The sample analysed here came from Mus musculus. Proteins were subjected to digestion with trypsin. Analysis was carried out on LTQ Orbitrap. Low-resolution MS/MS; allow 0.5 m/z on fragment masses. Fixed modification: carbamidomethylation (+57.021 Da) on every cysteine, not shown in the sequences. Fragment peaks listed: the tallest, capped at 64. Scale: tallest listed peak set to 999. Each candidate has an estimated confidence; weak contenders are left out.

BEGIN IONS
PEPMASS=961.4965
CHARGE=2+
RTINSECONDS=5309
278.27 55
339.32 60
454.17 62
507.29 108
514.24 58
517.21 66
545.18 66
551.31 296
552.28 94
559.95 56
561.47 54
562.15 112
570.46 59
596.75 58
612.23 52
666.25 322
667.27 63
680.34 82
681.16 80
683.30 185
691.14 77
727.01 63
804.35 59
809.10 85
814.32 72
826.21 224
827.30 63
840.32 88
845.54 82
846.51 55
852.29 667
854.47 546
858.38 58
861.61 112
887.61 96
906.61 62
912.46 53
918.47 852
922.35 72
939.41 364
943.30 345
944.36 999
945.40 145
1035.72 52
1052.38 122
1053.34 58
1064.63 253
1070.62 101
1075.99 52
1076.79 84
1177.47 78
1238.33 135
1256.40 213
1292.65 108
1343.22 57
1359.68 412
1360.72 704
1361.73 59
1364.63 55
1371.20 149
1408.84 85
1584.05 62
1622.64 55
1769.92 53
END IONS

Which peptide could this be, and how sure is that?
  ISVGSDADLVIWDPDSVK[Label:13C(6)] (0.99)

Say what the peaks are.
852.29,y7
939.41,b10-H2O
666.25,y6
551.31,y5
1064.63,y9
1256.40,b12
1052.38,b11-H2O
861.61,y16(2+)
1292.65,y11
1070.62,b11
552.28,y5 isotope
840.32,b9-H2O
1177.47,y10
667.27,y6 isotope
454.17,y4
1053.34,b11-H2O isotope
858.38,b9
1622.64,y15
1769.92,b17
612.23,b7-H2O